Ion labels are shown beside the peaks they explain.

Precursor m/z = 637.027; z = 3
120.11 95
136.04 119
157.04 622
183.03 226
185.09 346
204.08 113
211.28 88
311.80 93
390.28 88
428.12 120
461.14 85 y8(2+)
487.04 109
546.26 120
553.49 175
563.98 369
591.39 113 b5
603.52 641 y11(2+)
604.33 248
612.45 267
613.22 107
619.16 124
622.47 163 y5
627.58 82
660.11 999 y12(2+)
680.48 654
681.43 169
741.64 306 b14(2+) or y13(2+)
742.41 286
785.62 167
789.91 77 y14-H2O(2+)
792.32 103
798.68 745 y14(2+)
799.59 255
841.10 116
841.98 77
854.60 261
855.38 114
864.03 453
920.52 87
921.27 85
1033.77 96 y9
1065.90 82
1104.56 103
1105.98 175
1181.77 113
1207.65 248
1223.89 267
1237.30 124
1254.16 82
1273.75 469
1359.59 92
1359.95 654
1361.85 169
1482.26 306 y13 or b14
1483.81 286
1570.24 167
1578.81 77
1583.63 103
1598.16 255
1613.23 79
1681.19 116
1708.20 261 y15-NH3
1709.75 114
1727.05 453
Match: ALENYITALQAVPPRPR
Chance of being right: 0.99
PTMs: none
Calculated monoisotopic mass: 1908.0581 Da
Matched intensity: 26%
Bond coverage: 6 of 16
From protein: Amyloid-beta precursor protein (APP, P05067)
Organism: Homo sapiens
Cleavage: one end was not made by the enzyme
Order taken from the database: A1-E3, N4-Y5, T7-A8, Q10-V12, P13-R17

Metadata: The origin of the sample is Homo sapiens. Sample conditions: material: recombinant APP751 protein, in vitro kinase reaction; treatment: LRRK2 wild-type full-length kinase assay; extract: in-gel digest (SDS-PAGE). Protein cleavage by trypsin. Mass spectrometer: Orbitrap Fusion. Fragments were measured at unit resolution, so match them within 0.5 m/z.